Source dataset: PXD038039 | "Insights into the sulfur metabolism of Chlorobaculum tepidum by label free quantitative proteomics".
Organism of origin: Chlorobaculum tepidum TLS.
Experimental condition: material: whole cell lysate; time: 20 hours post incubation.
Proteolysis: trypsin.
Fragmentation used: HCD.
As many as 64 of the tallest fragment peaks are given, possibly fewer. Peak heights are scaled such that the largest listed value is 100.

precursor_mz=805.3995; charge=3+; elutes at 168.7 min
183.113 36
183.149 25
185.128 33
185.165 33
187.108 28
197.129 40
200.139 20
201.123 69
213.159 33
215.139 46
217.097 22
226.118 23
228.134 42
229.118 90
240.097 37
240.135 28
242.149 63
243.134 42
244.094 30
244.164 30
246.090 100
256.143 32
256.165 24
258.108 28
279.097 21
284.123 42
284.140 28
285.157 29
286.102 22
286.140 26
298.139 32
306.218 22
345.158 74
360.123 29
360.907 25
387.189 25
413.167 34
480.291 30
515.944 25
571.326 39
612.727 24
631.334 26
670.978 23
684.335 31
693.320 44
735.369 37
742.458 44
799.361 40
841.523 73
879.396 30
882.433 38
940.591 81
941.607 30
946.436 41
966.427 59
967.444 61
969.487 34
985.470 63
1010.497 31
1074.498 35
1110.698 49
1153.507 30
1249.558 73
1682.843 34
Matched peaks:
* 246.090 = b2
* 345.158 = b3
* 571.326 = b5
* 684.335 = y6
* 735.369 = y7-CH4SO
* 799.361 = y7
* 882.433 = y8-CH4SO
* 946.436 = y8
* 985.470 = b9
* 1010.497 = y9-CH4SO
* 1074.498 = y9
Sequence: MNVLIDQNGILEQFDGYM[Oxidation]GLK
Estimated confidence: 90%
Mods: oxidation on M18; Calculated monoisotopic mass: 2413.1658 Da; Share of listed intensity explained: 21%; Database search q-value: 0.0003; Protein match: Hydrolase, haloacid dehalogenase-like family (CT1315, Q8KCU5); Residues: 815-835; Observed mass: 2413.177 Da; Stretches of unproven order: M1-N2, D6-G9, I10-E12, G16-K21
Looks chimeric with: IDMPWSWWSDASK, 2+, precursor 804.86. Ions: b2 229.118, y6 693.320, y7 879.396, y8 966.427, y10 1249.558